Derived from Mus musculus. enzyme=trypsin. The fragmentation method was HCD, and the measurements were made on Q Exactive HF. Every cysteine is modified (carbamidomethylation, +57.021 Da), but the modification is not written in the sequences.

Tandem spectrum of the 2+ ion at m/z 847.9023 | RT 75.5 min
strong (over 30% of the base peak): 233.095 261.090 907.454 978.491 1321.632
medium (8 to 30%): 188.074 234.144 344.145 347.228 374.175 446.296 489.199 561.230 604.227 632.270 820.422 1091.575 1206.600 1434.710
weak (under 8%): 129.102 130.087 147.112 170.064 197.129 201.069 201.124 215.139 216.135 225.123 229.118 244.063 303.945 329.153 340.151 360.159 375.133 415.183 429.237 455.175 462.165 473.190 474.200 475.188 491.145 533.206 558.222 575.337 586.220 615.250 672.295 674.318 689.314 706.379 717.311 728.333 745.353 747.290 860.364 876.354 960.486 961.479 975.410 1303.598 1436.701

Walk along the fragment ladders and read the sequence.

Precursor m/z = 847.9023, charge = 2+, neutral mass = 1693.790 Da.

The y-ion series, read from the C-terminus, with a start of 19.018 (water plus a proton):
y1 147.112: +128.094 = K
y2 234.144: +87.032 = S
y3 347.228: +113.084 = L/I
y4 446.296: +99.068 = V
y5 575.337: +129.041 = E
y6 706.379: +131.042 = M
y7 820.422: +114.043 = N
y8 907.454: +87.032 = S
y9 978.491: +71.037 = A
y10 1091.575: +113.084 = L/I
y11 1206.600: +115.025 = D
y12 1321.632: +115.032 = D
y13 1434.710: +113.078 = L/I
Final y -> MH+: 260.09 = possibly E + M

b ladder, starting at 1.007 for a proton, read from the N-terminus:
b2 261.090: +260.083 = possibly E + M
b3 374.175: +113.085 = L/I
b4 489.199: +115.024 = D
b5 604.227: +115.028 = D
b6 717.311: +113.084 = L/I

These steps get as far as [260.083 Da]LDDLASNMEVLSK, leaving the gaps open. I and L are not distinguished.

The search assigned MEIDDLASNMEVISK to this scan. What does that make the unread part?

- ME: calculated 260.083, observed 260.083
Calculated mass 1693.790 Da; observed 1693.790 Da.

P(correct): 99%
Assignments: b2 (261.09), y9 (978.49), a2 (233.10), y8 (907.45), y12 (1321.63), y2 (234.14), y3 (347.23), int(IDD) (344.15), y4 (446.30), y10 (1091.58), y11 (1206.60), y13 (1434.71), b5 (604.23), y7 (820.42), b3 (374.18), b4 (489.20), y6 (706.38), int(ID) (229.12), y5 (575.34), int(EIDD) (473.19), y1-18 (129.10), int(DDLA) (415.18), y1 (147.11), int(IS) (201.12), int(SNME) (462.17), int(NMEV) (474.20), b5-18 (586.22), y2-18 (216.14), int(MEV) (360.16), y1-17 (130.09), y9-18 (960.49), int(NME) (375.13), b6 (717.31), a6 (689.31)